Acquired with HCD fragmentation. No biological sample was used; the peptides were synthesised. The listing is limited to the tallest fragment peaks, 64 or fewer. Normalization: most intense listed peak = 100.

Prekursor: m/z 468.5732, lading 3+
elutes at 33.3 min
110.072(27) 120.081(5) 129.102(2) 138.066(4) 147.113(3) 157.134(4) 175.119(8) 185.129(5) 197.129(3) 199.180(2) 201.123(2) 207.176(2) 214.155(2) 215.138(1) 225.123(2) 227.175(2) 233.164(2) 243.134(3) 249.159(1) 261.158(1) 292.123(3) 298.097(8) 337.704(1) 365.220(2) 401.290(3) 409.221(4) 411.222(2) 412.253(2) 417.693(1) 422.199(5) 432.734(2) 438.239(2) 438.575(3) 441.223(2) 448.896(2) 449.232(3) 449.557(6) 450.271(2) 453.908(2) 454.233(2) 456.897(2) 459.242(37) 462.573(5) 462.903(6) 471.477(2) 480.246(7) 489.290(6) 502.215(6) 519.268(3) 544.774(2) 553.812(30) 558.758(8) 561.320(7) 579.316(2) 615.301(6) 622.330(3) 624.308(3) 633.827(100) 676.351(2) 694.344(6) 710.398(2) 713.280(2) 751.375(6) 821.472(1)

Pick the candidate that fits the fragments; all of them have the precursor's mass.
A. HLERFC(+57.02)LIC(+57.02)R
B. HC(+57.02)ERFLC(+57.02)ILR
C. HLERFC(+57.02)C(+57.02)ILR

Option: B; peptide: HC(+57.02)ERFLC(+57.02)ILR.

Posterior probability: 0.99
What each peak is:
110.072	immonium H
120.081	immonium F
175.119	y1
199.180	internal-IL-CO
227.175	internal-IL
233.164	internal-FL-CO
261.158	internal-FL
292.123	b4²⁺
298.097	b2
337.704	y5²⁺
401.290	y3
422.199	b6²⁺
462.573	prec-H2O³⁺
462.903	prec-H2O³⁺ M+1
489.290	y7²⁺
502.215	b7²⁺
553.812	y8²⁺
558.758	b8²⁺
561.320	y4
615.301	b9²⁺
633.827	y9²⁺
713.280	b5-NH3
821.472	y6